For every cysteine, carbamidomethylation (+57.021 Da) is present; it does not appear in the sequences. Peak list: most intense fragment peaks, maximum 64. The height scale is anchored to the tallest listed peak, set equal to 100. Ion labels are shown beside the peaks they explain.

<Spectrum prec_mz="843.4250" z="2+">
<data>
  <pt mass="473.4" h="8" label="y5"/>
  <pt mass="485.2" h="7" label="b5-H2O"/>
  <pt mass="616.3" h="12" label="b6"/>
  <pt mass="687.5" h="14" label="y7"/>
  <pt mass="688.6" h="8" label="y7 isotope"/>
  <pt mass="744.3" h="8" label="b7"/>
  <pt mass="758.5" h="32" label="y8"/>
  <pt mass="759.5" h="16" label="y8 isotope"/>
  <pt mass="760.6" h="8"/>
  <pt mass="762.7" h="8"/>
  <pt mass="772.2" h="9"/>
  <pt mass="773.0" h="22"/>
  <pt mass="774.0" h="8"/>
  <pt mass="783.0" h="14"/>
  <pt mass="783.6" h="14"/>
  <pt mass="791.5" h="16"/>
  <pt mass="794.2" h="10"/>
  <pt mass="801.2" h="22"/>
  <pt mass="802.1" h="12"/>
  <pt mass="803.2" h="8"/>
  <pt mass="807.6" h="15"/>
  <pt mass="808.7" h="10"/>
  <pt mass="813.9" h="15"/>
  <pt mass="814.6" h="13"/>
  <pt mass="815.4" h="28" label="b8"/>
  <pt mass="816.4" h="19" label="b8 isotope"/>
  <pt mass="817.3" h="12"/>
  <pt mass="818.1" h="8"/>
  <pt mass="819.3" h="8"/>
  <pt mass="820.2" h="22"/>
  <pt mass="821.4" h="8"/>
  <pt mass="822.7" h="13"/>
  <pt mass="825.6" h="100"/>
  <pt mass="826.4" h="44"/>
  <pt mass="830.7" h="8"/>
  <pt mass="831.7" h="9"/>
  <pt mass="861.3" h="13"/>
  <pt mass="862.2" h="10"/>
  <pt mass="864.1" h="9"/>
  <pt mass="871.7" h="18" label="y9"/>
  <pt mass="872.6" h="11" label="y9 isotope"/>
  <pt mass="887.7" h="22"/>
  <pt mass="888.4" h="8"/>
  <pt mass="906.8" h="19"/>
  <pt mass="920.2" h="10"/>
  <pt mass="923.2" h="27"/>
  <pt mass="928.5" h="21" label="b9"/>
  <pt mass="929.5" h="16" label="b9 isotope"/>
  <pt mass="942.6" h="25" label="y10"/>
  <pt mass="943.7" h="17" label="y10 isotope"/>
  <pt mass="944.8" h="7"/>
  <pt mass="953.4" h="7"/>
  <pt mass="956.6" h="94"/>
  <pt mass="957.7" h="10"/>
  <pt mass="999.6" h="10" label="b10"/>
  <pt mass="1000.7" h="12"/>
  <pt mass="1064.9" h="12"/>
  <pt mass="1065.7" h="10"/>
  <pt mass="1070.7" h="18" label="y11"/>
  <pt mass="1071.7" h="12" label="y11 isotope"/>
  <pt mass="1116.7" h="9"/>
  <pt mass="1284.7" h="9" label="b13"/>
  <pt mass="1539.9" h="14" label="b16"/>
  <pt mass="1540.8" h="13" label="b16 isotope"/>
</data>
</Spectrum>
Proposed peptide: [Gln->pyro-Glu]-QCSSGLQAIADVAAAIK
Conf.: almost certain
Molecular formula: C71H120N20O25S | Precursor error: -5.9 ppm | Matched intensity: 32% | From protein: acetyl-CoA C-acyltransferase (CHLRE_17g723650v5, A8J6J6) | Position in protein: 134-150 | Species: Chlamydomonas reinhardtii | Order not shown by the fragments: Q1-L6, D11-V12, A14-I16

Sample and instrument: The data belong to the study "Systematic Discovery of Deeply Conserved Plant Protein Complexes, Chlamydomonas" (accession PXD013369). The sample derives from Chlamydomonas reinhardtii. Experimental condition: run type: fraction series; strain: UTEX 2337 (cell wall-less); material: whole cells; extract: nuclear extract (CelLytic PN kit); method: size exclusion fractionation (BioSep-SEC-s4000), Orbitrap Fusion; fraction: 34. Protease used: trypsin. Fragment m/z values are accurate only to about 0.5.